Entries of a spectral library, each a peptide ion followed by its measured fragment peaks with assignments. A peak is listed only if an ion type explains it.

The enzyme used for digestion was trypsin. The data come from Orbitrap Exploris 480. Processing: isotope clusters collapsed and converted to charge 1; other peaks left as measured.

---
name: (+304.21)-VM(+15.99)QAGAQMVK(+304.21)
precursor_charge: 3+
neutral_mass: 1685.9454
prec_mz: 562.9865
moz: [878.470,809.487,807.433,792.465,750.413,681.426,679.376,651.378,551.317,550.387,487.321,451.319,404.282,376.288,305.214,200.102]
intensity: [103,52,579,69,519,257,777,68,459,648,53,1000,421,146,111,156]
ann: ["b6","y4","b5","y4-NH3","b4","y3","b3","a3","b2","y2","b2-CH4SO","y1","b1","a1","cleaved tag","int(QA)"]
Confidence: 0.99

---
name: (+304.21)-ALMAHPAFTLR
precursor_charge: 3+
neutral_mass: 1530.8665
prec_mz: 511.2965
moz: [912.504,704.408,691.412,687.380,663.418,620.375,607.355,536.317,489.335,417.214,376.252,372.224,352.708,348.257,249.121,175.119,169.097,158.092,141.102,120.081,110.071]
intensity: [26,733,322,36,36,399,120,51,252,45,99,21,24,24,22,118,85,31,67,47,1000]
ann: ["y8","y6","b4","y6-NH3","a4","b3","y5","y4","b2","int(PAFT)","b1","y3-NH3","y6^2+","a1","int(FT)","y1","int(PA)","y1-NH3","int(PA-CO)","F immonium","H immonium"]
Confidence: 0.99

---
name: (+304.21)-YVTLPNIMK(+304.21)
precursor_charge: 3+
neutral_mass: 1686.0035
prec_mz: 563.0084
moz: [781.477,763.465,753.482,695.443,668.393,650.382,582.360,567.345,468.277,451.319,325.187,305.214,228.134,212.103,184.108]
intensity: [418,91,239,128,771,471,765,345,254,1000,131,198,82,629,86]
ann: ["b4","b4-H2O","a4","y3","b3","b3-H2O","y2","b2","b1","y1","int(LPN)","cleaved tag","int(NI)","int(PN)","int(PN-CO)"]
Confidence: 0.99